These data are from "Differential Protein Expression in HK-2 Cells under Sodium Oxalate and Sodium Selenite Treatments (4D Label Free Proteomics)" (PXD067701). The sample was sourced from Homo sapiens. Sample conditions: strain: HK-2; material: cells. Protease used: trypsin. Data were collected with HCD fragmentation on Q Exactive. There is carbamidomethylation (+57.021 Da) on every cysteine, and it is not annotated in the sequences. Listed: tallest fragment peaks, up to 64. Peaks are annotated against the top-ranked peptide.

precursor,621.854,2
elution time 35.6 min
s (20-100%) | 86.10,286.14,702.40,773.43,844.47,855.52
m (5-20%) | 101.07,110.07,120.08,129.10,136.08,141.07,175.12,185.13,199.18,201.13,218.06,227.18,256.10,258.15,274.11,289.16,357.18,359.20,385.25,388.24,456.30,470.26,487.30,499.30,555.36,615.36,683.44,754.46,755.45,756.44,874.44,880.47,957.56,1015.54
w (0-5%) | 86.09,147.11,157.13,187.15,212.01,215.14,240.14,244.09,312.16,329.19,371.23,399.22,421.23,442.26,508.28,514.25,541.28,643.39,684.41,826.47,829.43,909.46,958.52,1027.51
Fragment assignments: imm L/I at 86.10 | imm Q at 101.07 | internal LA-CO at 157.13 | y1 at 175.12 | internal LA at 185.13 | internal LL-CO at 199.18 | internal LL at 227.18 | a3 at 258.15 | b3 at 286.14 | y2 at 289.16 | y3 at 388.24 | b4 at 399.22 | b5 at 470.26 | y4 at 487.30 | y5 at 615.36 | y6 at 702.40 | y7 at 773.43 | y8-H2O at 826.47 | y8 at 844.47 | y9 at 957.56
Rank 1: GDLLAASQVVNR 99%
Calculated monoisotopic mass: 1241.6728 Da
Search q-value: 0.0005
From protein: Nuclear pore complex protein Nup93 (NUP93, Q8N1F7)
Species: Homo sapiens
Neutral mass: 1241.693 Da